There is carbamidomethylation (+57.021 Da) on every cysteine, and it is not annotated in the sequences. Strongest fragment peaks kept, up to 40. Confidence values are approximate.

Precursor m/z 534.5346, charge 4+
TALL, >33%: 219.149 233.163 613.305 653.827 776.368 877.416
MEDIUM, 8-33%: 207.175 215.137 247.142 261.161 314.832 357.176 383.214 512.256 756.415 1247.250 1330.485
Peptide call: VFLENIIKDSVTYTEHAR - 90%
Formula: C96H151N25O30 | Monoisotopic mass: 2134.1059 Da | Error: +1.6 ppm | Share of listed intensity explained: 82% | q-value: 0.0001 | Taxon: Toxoplasma gondii | Neutral mass: 2134.109 Da | Order not fixed by the main ion series: V1-F2, L3-I7, K8-V11, H16-R18
Annotation:
219.149 a2
233.163 internal-FL-CO
247.142 b2
261.161 internal-FL
357.176 internal-LEN
383.214 y3
512.256 y4
613.305 y5
653.827 y11 2+
776.368 y6
877.416 y7

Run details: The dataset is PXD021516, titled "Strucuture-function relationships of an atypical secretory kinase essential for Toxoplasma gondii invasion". The specimen is from Toxoplasma gondii GT1. Enzyme: trypsin. The measurements were made on Q Exactive Plus.